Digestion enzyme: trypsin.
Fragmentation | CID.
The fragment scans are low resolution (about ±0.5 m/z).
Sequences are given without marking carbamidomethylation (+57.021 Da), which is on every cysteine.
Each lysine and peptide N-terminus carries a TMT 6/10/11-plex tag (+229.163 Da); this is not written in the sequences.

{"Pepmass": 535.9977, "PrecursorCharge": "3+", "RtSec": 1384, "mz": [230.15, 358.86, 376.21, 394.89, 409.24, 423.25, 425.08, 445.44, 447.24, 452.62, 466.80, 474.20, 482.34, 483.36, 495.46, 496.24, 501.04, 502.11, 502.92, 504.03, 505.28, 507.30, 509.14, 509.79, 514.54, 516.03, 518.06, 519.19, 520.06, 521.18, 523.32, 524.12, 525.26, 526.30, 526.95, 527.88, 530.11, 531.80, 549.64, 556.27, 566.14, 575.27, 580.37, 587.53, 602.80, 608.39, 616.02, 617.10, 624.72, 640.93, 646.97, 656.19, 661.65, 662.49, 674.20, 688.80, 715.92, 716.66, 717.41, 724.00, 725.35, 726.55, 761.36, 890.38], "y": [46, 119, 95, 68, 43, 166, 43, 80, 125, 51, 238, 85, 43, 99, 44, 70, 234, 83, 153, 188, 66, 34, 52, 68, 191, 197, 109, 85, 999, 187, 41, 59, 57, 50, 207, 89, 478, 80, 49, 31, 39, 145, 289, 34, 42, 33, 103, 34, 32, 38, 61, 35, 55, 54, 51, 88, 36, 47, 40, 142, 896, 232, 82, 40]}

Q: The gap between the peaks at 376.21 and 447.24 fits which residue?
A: The observed gap, 71.03, agrees with the residue mass of alanine (A), 71.04.

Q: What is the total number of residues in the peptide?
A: 8 residues long.

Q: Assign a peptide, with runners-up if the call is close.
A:
1. KEESVQAK (0.99)

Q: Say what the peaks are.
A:
530.11: prec-H2O^3
580.37: b6^2
466.80: b4^2
423.25: b3^2
575.27: y3
447.24: y2
358.86: b2^2
616.02: b7^2
376.21: y1
761.36: y5
890.38: y6
587.53: b1

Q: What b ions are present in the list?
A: b1, b2, b3, b4, b6 and b7.

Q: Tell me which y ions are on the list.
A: y1, y2, y3, y5 and y6.

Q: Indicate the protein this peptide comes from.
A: La-related protein 7 (Larp7, Q05CL8), residues 224 to 231; number of other genes with the same peptide: 1.